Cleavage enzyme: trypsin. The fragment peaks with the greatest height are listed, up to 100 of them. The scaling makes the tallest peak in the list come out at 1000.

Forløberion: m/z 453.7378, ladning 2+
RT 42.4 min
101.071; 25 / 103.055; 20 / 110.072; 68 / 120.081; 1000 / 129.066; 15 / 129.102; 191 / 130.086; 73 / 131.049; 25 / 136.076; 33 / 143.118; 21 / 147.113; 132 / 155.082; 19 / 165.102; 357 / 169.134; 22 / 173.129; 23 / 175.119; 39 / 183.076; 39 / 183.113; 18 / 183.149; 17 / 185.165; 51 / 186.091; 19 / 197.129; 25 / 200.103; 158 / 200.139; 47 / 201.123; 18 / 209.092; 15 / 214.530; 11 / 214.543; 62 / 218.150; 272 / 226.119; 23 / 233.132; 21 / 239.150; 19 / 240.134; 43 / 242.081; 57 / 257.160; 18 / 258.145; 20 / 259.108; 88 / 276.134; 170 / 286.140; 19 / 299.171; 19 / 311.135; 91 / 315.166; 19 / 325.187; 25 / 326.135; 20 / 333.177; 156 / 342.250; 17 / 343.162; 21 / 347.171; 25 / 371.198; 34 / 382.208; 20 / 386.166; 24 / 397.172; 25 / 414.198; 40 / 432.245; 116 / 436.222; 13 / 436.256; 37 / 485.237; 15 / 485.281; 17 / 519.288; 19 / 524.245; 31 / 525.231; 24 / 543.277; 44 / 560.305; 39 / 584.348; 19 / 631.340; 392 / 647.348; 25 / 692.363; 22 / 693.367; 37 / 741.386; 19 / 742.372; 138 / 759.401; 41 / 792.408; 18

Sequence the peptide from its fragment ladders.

A precursor at m/z 453.7378 with charge 2+ means a neutral mass of 905.461 Da.

In the y series, reading runs from the C-terminus and begins at water plus a proton (19.018):
y1 147.113: +128.095 = K
y2 218.150: +71.037 = A
y3 333.177: +115.027 = D
y4 432.245: +99.068 = V
y5 560.305: +128.060 = Q
y6 631.340: +71.035 = A
y7 759.401: +128.061 = Q
From the final y ion to the whole peptide (MH+): 147.07 = F

Start at 1.007 (a proton) and follow the b series from the N-terminus:
b2 276.134: +275.127 = a gap, perhaps F + Q, or K + M(+15.99)
b3 347.171: +71.037 = A

Result: FQAQVDAK, 905.461 Da (calculated).

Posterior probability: 0.99
Peak assignments: 101.071 -> imm(Q), 120.081 -> imm(F), 129.102 -> y1-H2O, 130.086 -> y1-NH3, 147.113 -> y1, 200.103 -> QA internal, 200.139 -> y2-H2O, 201.123 -> y2-NH3, 218.150 -> y2, 259.108 -> b2-NH3, 276.134 -> b2, 286.140 -> VDA internal, 299.171 -> AQV internal, 315.166 -> y3-H2O, 333.177 -> y3, 343.162 -> QVD internal, 347.171 -> b3, 371.198 -> y7-H2O 2+, 414.198 -> AQVD internal, 432.245 -> y4, 543.277 -> y5-NH3, 560.305 -> y5, 631.340 -> y6, 741.386 -> y7-H2O, 742.372 -> y7-NH3, 759.401 -> y7